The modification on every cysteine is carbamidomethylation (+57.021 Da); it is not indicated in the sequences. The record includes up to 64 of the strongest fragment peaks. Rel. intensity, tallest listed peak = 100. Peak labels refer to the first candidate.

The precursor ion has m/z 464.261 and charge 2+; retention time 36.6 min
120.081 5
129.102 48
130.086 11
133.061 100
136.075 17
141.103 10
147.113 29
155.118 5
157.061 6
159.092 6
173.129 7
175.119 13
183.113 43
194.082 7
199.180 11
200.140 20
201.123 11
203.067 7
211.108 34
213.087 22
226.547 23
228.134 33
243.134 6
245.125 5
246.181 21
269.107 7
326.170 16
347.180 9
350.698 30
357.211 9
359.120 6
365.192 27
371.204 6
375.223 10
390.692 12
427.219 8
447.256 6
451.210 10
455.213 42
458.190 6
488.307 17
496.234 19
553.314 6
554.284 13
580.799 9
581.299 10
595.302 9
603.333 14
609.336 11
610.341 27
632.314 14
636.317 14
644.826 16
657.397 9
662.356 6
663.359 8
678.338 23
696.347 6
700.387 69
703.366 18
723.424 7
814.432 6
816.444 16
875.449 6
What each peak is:
- 147.113: y1 +K
- 246.181: y2 +V
- 375.223: y3 +E
- 488.307: y4 +I
- 603.333: y5 +D
- 700.387: y6 +P
- 350.698: y6++
- 814.432: y7 +N
- 228.134: b2 +LN
- 129.102: y1-H2O
- 130.086: y1-NH3
- 357.211: y3-H2O
- 211.108: b2-NH3
- 200.140: a2
- 326.170: int. PDI
- 455.213: int. PDIE
- 554.284: int. PDIEV
Candidates:
- LNPDIEVK: 99%
Calculated mass: 926.5073 Da; Explained intensity: 40%; Species: Fervidobacterium pennivorans; Order taken from the database: none

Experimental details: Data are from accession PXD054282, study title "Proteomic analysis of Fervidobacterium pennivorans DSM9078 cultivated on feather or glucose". The sample was taken from Fervidobacterium pennivorans DSM 9078. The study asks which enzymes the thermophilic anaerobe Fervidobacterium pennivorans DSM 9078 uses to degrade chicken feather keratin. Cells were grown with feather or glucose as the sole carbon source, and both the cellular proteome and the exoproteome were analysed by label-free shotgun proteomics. Conditions of this sample: strain: DSM 9078; genome: CP003260. The peptides come from proteins digested with trypsin. Tandem mass spectra were obtained on Orbitrap Exploris 480.